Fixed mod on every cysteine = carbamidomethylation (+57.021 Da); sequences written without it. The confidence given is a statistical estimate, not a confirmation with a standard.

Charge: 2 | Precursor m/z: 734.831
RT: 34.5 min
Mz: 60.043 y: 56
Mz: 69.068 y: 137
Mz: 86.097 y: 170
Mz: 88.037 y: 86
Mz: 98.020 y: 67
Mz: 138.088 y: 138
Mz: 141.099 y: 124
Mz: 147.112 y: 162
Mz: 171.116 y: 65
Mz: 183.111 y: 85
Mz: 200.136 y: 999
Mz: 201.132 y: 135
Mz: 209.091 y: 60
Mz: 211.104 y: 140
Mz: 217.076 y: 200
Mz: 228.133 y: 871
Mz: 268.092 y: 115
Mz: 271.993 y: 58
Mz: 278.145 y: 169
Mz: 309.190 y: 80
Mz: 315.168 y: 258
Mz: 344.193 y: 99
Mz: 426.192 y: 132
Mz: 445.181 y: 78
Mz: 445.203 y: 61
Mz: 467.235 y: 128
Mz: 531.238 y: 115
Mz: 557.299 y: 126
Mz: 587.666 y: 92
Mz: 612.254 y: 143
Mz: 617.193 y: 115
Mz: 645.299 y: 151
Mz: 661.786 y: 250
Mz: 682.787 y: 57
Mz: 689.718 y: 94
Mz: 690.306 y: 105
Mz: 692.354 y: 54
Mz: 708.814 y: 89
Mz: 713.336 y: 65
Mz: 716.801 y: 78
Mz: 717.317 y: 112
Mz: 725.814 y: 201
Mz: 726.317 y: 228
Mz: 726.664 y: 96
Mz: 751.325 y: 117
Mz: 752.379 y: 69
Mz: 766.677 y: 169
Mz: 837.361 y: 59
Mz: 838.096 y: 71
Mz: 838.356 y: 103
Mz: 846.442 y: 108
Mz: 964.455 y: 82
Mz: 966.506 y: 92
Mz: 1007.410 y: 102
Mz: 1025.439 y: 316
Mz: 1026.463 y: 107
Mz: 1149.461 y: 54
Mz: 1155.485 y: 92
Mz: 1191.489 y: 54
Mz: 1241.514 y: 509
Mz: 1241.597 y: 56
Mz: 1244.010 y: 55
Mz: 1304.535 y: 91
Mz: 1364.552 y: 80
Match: NLSESTSDEDLMK (secure, 99%)
Modifications: none
Formula: C58H97N15O27S
Calculated monoisotopic mass: 1467.6399 Da
Backbone bonds with an ion: 7 of 12
From protein: Polyadenylate-binding protein (L484_002253, W9SEC5)
Position in protein: 213-225
Neutral mass: 1467.647 Da
Peak assignments: Imm-S at 60.043; Imm-L/I at 86.097; y(1) at 147.112; a(2) at 200.136; b(2)-NH3 at 211.104; b(2) at 228.133; b(3) at 315.168; b(4)-H2O at 426.192; b(5) at 531.238; y(11)-H2O++ at 612.254; precursor-H2O++ at 725.814; precursor-NH3++ at 726.317; y(7) at 837.361; y(9) at 1025.439; b(11) at 1191.489; y(11) at 1241.514; b(12)-H2O at 1304.535

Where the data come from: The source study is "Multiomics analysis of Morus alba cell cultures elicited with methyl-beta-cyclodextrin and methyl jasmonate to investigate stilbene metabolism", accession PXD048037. Taxon: Morus alba. Sample details: material: suspension culture cells; extract: total protein, phenol extraction, tryptic digest. Proteins were subjected to digestion with trypsin. Fragment spectra were generated by CID and measured on 6550 iFunnel Q-TOF LC/MS.